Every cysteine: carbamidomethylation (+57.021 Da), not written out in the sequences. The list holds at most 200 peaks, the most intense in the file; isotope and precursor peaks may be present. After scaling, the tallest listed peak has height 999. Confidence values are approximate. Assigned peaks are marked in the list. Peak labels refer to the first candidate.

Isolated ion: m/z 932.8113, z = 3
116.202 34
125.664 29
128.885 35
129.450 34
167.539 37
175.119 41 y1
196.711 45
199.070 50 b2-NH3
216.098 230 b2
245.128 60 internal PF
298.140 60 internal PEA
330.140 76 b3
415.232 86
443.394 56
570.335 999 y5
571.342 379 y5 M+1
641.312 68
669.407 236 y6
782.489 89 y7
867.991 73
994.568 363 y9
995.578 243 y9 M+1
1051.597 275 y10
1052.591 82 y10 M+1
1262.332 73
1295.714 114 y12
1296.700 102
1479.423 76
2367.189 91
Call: SQNLTTGTDKPEAASPFGPDLVPVAQR
Posterior probability: 0.90
Precursor error: +1.1 ppm | Cleavages seen: 9 of 26 | Source protein: HSPB1-associated protein 1 (HSPBAP1, Q96EW2) | Observed mass: 2795.412 Da | Order not fixed by the main ion series: S1-Q2, L4-S15, P16-F17, P19-D20, P23-Q26

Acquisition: The specimen is from Homo sapiens. MS2 fragmentation method: HCD.